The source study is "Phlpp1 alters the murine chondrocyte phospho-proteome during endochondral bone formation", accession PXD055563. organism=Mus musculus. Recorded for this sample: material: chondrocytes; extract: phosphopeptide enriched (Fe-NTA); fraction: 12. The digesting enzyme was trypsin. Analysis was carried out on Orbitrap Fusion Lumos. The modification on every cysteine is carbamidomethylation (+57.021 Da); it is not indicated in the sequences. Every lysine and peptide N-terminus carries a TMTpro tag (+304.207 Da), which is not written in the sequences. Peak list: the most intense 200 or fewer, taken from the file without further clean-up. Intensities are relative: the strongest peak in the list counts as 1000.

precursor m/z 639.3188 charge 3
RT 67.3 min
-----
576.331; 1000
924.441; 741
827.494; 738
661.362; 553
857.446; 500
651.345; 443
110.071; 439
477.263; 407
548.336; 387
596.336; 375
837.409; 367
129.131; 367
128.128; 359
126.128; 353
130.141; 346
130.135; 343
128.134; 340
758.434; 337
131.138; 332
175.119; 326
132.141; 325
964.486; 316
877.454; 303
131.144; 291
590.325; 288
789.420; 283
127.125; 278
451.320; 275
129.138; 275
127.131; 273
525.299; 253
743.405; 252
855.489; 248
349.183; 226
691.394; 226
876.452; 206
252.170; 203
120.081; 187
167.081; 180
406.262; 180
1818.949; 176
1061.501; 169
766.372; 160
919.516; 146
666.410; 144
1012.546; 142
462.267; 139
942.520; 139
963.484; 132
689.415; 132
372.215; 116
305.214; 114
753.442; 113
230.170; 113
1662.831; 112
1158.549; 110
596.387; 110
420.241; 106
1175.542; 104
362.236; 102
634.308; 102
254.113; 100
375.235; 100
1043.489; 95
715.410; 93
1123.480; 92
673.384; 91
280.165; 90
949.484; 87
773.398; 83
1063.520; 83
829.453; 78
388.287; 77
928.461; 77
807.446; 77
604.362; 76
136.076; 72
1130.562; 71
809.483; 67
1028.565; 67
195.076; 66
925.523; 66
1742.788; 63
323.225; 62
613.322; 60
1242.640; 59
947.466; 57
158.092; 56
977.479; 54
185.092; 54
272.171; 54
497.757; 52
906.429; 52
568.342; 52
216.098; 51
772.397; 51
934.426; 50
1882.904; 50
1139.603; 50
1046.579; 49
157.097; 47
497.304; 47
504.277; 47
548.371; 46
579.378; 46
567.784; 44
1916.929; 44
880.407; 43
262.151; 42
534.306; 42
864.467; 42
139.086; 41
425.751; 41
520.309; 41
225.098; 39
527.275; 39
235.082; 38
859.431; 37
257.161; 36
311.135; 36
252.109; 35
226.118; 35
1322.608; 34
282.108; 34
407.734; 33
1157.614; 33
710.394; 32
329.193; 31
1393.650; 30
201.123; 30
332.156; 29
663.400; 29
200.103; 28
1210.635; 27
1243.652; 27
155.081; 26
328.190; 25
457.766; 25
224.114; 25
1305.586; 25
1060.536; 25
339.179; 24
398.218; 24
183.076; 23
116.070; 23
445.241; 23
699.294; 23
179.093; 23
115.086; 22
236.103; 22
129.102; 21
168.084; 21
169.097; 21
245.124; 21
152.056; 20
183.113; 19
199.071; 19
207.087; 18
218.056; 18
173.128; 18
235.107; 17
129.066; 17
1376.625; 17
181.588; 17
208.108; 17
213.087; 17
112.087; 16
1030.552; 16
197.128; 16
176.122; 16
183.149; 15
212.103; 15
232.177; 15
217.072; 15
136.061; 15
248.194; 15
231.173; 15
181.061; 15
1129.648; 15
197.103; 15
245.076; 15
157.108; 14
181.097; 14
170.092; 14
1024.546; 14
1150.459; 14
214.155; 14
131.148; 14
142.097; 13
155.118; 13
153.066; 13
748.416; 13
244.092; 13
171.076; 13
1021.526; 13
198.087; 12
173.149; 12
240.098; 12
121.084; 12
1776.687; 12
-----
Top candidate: DGVLS[Phospho]PSSQAQLSSR (prob. 99%)
Formula: C70[13C]7H132N21[15N]2O31P | Calculated monoisotopic mass: 1914.9373 Da | Precursor error: -1.4 ppm | Share of listed intensity explained: 43% | Cleavages seen: 14 of 14 | From protein: Ubiquitin-conjugating enzyme E2 variant 3 (Uevld, Q3U1V6) | Residues: 361-375 | Measured neutral mass: 1914.935 Da | Order not fixed by the main ion series: none
Fragment annotation:
- 112.087: immonium R-NH3
- 126.128: reporter ion
- 127.125: reporter ion
- 127.131: reporter ion
- 128.128: reporter ion
- 128.134: reporter ion
- 129.131: reporter ion
- 129.138: reporter ion
- 130.135: reporter ion
- 130.141: reporter ion
- 131.138: reporter ion
- 131.144: reporter ion
- 131.148: reporter ion
- 132.141: reporter ion
- 157.108: y1-H2O
- 158.092: y1-NH3
- 175.119: y1
- 176.122: y1 M+1
- 245.124: y2-NH3
- 262.151: y2
- 305.214: cleaved tag
- 332.156: y3-NH3
- 349.183: y3
- 420.241: b1
- 445.241: y4-NH3
- 462.267: y4
- 477.263: b2
- 548.336: a3
- 576.331: b3
- 590.325: y5
- 661.362: y6
- 689.415: b4
- 758.434: b5-H3PO4
- 772.397: y7-NH3
- 789.420: y7
- 855.489: b6-H3PO4
- 859.431: y8-NH3
- 876.452: y8
- 942.520: b7-H3PO4
- 963.484: y9
- 1060.536: y10
- 1157.614: b9-H3PO4
- 1242.640: y12-H3PO4
- 1243.652: y12-H3PO4 M+1
- 1322.608: y12-H2O